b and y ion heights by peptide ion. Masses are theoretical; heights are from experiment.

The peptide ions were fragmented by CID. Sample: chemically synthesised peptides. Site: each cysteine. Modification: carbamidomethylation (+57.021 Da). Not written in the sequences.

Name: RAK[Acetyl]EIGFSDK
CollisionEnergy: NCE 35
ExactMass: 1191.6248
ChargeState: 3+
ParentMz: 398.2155
Mz: [147.113,175.090,199.629,228.146,248.624,264.150,277.134,320.692,333.676,349.172,422.737,466.253,483.251,496.240,518.769,523.767,527.294,553.262,640.378,666.346,697.399,795.388]
i: [2,2,4,4,4,15,14,44,19,45,7,2,1,22,19,2,48,100,8,10,5,1]
ann: ["y1","y3++","b3++","b2","y4++","b4++","y5++","b5++","y6++","y3","b7++","b8++","y8++","y4","y9++","b9++","b4","y5","b5","y6","b6","y7"]

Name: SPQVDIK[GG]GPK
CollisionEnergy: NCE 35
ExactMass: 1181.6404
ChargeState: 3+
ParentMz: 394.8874
Mz: [147.113,185.092,244.166,272.166,301.187,313.151,328.708,386.222,412.219,435.756,441.738,470.248,499.785,518.775,527.246,543.325,548.311,640.330,656.409,771.436]
i: [3,22,23,22,100,4,42,19,13,32,10,3,19,1,58,29,20,23,3,3]
ann: ["y1","b2","y2","y4++","y3","b3","y5++","y6++","b4","y7++","b7++","b8++","y8++","b9++","b5","y4","y9++","b6","y5","y6"]

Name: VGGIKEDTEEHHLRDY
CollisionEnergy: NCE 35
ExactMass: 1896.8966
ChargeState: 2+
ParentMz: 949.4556
Mz: [327.203,453.209,455.298,566.293,584.340,600.276,699.367,703.352,722.310,723.355,786.358,800.415,801.405,840.411,842.900,858.919,871.411,899.921,929.457,969.454,1058.500,1098.496,1195.559,1199.544,1314.571,1332.618,1443.614,1445.702,1571.708]
i: [2,7,2,18,6,1,20,27,2,2,23,3,25,32,6,100,15,14,7,15,11,6,17,32,20,11,16,12,4]
ann: ["b4","y3","b5","y4","b6","y9++","b7","y5","y11++","b13++","y12++","b8","b14++","y6","y13++","b15++","y14++","y15++","b9","y7","b10","y8","b11","y9","y10","b12","y11","b13","y12"]

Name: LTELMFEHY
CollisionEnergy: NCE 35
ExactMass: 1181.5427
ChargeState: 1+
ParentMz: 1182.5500
Mz: [344.182,448.183,457.266,588.306,595.251,726.292,735.375,839.376,864.417,968.418,1001.476,1069.466]
i: [2,9,6,4,21,18,6,26,11,11,100,4]
ann: ["b3","y3","b4","b5","y4","y5","b6","y6","b7","y7","b8","y8"]

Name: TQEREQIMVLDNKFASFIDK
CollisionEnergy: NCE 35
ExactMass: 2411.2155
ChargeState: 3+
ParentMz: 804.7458
Mz: [230.114,258.132,262.140,322.654,340.684,359.156,375.224,386.683,414.219,443.225,478.266,508.745,515.257,522.292,535.287,558.279,592.801,609.324,614.821,644.300,649.343,672.335,680.361,698.877,729.356,764.397,772.358,793.404,820.939,827.430,866.938,884.969,885.442,902.457,945.973,949.490,955.525,1016.483,1019.507,1027.541,1069.568,1076.049,1092.062,1115.551,1133.562,1184.595,1228.635,1297.679,1343.662,1396.747,1457.705,1527.788,1585.800]
i: [2,1,17,7,3,4,10,4,3,14,5,22,10,11,47,20,9,22,3,5,29,5,44,17,5,12,32,34,1,100,35,1,62,19,7,6,19,57,20,7,24,23,2,91,85,45,46,29,47,9,12,1,3]
ann: ["b2","b4++","y2","b5++","y6++","b3","y3","b6++","y7++","b7++","y8++","b8++","b4","y4","y9++","b9++","y10++","y5","b10++","b5","y11++","b11++","y6","y12++","b12++","y13++","b6","b13++","y14++","y7","b14++","y15++","b7","b15++","b16++","y16++","y8","b8","b17++","y17++","y9","b18++","y18++","b9","b19++","y10","b10","y11","b11","y12","b12","y13","b13"]